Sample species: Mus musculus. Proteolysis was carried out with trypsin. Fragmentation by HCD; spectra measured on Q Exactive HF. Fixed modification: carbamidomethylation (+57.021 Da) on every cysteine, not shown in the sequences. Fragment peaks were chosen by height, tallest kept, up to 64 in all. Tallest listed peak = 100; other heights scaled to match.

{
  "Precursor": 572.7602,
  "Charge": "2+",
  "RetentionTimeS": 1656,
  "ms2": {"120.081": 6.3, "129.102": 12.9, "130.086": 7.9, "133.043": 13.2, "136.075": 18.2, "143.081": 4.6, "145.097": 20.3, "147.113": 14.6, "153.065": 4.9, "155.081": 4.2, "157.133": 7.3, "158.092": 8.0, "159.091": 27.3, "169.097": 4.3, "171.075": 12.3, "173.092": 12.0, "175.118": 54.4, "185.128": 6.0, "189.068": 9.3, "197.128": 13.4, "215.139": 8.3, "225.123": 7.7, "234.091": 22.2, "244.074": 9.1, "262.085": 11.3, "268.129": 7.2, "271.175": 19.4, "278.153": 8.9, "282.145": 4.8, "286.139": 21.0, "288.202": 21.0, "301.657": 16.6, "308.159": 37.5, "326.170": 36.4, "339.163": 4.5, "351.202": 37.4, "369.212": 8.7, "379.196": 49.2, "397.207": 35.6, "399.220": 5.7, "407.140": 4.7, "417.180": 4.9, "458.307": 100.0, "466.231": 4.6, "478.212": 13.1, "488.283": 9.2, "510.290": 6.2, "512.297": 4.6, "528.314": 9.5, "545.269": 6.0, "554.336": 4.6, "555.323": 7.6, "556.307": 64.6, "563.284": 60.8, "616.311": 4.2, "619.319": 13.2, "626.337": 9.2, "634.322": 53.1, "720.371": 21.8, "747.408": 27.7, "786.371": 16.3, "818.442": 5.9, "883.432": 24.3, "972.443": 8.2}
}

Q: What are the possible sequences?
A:
#1 CTYTMAELR	confident, 99%

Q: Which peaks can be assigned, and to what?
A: y1 at 175.12; y7 at 883.43; a2 at 234.09; y6 at 720.37; y2 at 288.20; y2-NH3 at 271.18; Y immonium at 136.08; a1 at 133.04; y5 at 619.32; b2 at 262.09; y4 at 488.28; b2-H2O at 244.07; y1-NH3 at 158.09; b3-H2O at 407.14

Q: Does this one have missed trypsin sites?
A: No, none.